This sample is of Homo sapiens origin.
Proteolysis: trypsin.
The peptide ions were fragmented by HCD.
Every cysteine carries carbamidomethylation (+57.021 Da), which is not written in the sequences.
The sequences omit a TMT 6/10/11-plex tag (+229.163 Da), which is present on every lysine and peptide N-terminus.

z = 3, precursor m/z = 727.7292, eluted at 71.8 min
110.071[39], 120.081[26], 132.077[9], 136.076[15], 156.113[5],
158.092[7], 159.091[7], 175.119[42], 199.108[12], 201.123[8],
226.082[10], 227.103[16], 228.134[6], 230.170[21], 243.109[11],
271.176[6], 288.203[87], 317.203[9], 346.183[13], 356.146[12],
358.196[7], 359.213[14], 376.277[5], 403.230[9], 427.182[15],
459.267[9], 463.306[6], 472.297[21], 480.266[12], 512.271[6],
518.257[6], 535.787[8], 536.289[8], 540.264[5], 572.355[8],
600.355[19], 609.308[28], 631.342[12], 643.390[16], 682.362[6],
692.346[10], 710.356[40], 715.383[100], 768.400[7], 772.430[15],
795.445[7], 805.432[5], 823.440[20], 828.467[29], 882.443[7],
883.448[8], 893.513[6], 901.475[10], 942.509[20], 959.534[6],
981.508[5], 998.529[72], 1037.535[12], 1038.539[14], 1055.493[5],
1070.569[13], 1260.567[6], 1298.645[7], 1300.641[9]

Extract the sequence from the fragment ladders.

The precursor is at m/z 727.7292, its charge is 3+, and its neutral mass is 2180.166 Da.

y series, read from the C-terminus, starting from water plus a proton (19.018):
y1 175.119: +156.101 = R
y3 346.183: +171.064 = tentatively G + N, order unknown
y4 459.267: +113.084 = L/I
y5 572.355: +113.088 = L/I
y6 643.390: +71.035 = A
y7 772.430: +129.040 = E
y8 901.475: +129.045 = E
y9 998.529: +97.054 = P
Step from the last y ion to MH+: 1182.64 = unidentified residues

In the b series, reading runs from the N-terminus and begins at a proton (1.007):
b1 359.213: +358.206 = E with the terminal +229.16
b2 472.297: +113.084 = L/I
b3 600.355: +128.058 = Q
b4 715.383: +115.028 = D
b5 828.467: +113.084 = L/I
b6 942.509: +114.042 = N
b7 1070.569: +128.060 = Q

Given the precursor mass, the b ion at 1070.569 and the y ion at 998.529 break bonds that are 113.08 apart: L/I

Together the steps give ELQDLNQLPEEALL[gap 171.064]R, with each open stretch written as its mass. Mass does not tell L from I, so L stands for either.

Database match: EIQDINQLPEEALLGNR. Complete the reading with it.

Gap 171.064 -> GN (171.064)
Calculated mass 2180.164 Da; observed 2180.166 Da.

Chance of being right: 99%
Annotation:
ion	m/z
y1-NH3	158.092
y1	175.119
internal PE-CO	199.108
internal PE	227.103
internal IN	228.134
cleaved tag	230.170
internal NQ	243.109
y3	346.183
internal PEE	356.146
b1	359.213
internal PEEA	427.182
y4	459.267
b2	472.297
internal PEEAL	540.264
y5	572.355
b3	600.355
y6	643.390
b4	715.383
y7	772.430
b5	828.467
y8	901.475
b6	942.509
y9-NH3	981.508
y9	998.529
b7	1070.569